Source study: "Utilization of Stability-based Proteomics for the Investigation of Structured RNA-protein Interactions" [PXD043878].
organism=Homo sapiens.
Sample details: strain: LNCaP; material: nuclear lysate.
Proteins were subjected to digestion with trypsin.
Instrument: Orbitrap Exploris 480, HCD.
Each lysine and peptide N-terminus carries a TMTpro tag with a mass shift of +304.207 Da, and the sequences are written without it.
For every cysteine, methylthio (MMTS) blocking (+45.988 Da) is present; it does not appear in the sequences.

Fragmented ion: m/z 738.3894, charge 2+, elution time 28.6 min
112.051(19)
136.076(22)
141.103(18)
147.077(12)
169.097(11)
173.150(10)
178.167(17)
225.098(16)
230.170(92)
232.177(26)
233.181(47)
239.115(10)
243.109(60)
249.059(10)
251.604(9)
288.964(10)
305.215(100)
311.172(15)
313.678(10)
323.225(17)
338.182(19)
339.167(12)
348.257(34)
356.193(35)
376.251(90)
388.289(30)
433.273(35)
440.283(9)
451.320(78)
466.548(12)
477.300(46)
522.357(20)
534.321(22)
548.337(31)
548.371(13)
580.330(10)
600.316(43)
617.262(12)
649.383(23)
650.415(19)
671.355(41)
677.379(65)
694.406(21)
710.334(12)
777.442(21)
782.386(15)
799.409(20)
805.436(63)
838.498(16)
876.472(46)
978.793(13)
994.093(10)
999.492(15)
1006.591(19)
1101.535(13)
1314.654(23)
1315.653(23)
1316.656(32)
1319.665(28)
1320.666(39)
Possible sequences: {"ATAEQACK": "99%"}
Molecular formula: C49[13C]14H108N12[15N]4O19S2
Calculated mass: 1474.7769 Da
Mass error: -8.6 ppm
Backbone bonds with an ion: 7 of 7
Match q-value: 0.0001
Taxon: Homo sapiens
Cleavage: one end was not made by the enzyme
Peak assignments:
- intact tag, 305.22
- b1, 376.25
- y1, 451.32
- b4, 677.38
- b5, 805.44
- b6, 876.47
- b2, 477.30
- y2, 600.32
- y3, 671.36
- a1, 348.26
- b3, 548.34
- a4, 649.38
- a5, 777.44
- y4, 799.41
- y6, 999.49
- y4-NH3, 782.39